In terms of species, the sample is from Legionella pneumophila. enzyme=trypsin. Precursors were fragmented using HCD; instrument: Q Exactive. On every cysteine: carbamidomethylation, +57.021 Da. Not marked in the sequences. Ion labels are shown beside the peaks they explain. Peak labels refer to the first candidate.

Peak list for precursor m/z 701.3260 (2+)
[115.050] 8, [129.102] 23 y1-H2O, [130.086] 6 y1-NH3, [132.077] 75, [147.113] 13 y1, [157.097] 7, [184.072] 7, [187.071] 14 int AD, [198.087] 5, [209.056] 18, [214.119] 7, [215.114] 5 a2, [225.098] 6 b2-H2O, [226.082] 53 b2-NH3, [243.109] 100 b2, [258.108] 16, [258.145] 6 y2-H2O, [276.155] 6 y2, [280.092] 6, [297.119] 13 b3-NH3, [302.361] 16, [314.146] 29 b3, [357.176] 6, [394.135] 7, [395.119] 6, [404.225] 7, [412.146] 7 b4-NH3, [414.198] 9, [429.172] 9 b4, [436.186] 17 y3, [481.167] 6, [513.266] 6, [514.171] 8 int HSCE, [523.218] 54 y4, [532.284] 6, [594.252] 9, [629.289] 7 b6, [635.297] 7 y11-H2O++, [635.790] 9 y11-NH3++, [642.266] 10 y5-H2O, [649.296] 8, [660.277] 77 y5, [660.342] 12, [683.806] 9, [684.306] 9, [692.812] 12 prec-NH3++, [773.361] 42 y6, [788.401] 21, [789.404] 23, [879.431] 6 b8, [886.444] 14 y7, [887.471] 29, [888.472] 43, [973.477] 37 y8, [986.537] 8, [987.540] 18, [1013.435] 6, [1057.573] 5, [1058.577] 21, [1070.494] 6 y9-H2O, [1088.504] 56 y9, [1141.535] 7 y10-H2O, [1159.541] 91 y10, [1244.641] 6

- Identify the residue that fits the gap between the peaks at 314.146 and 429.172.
  Gap of 115.026 observed, consistent with residue mass 115.027 for aspartate (D).

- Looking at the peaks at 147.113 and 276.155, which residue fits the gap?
  The peaks are 129.042 apart, matching glutamate (E) with residue mass 129.043.

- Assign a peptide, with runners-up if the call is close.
  - NQADSLIHSCEK, probability 99%

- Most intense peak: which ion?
  That peak, m/z 243.109, is b2: the first 2 residues (NQ), charge 1+.

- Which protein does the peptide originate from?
  Chaperone protein DnaK (dnaK, O32482), residues 537 to 548.

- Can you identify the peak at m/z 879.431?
  m/z 879.431 is due to b8, that is, the first 8 residues (NQADSLIH), charge 1+.